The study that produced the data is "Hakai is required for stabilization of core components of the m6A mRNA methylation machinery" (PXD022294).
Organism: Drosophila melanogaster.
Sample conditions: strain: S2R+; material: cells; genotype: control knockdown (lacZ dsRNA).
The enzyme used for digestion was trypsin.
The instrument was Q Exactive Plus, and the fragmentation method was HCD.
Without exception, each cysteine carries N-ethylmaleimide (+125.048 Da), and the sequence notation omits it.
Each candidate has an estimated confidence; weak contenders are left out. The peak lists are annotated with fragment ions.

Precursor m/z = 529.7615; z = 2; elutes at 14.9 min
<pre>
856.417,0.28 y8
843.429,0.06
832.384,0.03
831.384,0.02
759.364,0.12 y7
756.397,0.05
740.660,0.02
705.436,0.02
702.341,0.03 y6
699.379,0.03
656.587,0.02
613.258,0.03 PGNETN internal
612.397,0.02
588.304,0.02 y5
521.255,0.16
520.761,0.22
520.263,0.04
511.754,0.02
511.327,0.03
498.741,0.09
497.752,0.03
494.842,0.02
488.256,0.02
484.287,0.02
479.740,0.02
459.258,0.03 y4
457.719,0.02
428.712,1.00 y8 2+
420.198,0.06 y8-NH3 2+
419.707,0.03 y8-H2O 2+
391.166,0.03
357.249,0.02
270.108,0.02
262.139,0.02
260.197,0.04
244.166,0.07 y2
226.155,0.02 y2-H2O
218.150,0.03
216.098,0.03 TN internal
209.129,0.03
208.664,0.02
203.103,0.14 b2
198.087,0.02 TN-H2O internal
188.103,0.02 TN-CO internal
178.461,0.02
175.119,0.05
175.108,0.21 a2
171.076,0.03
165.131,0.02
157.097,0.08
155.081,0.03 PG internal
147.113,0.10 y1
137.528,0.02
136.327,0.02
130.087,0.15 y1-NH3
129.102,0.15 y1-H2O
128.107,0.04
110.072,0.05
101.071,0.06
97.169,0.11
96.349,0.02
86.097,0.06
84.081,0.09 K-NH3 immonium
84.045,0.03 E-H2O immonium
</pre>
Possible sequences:
- TTPGNETNPK 0.99
Mods: none | Theoretical neutral mass: 1057.5040 Da | Precursor mass error: +4.2 ppm | Intensity explained: 60% | Observed mass: 1057.508 Da | Order not shown by the fragments: T7-N8